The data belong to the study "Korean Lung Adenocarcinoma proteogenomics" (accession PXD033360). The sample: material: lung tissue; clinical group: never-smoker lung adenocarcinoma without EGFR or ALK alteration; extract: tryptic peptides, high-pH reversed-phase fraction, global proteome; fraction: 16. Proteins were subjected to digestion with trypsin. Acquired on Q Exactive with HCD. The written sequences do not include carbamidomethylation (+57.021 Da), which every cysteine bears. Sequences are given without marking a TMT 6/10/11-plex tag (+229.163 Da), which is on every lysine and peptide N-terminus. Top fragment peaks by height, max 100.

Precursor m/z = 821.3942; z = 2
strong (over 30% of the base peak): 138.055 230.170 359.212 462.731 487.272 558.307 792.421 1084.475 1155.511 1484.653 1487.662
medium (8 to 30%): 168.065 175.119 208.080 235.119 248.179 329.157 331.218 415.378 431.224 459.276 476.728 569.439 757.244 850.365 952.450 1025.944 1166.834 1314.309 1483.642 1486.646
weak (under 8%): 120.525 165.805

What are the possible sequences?
EQAPHCICANGR, probability 0.99

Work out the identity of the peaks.
y1 = 175.119, cleaved tag = 230.170, int. PH = 235.119, y3-NH3 = 329.157, a1 = 331.218, b1 = 359.212, a2 = 459.276, b6²⁺ = 476.728, b2 = 487.272, b3 = 558.307, b5 = 792.421, y7 = 850.365, b6 = 952.450, y9 = 1084.475, y10 = 1155.511

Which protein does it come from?
Alpha-2-macroglobulin (A2M, P01023), residues 842 to 853.

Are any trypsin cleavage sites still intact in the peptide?
None.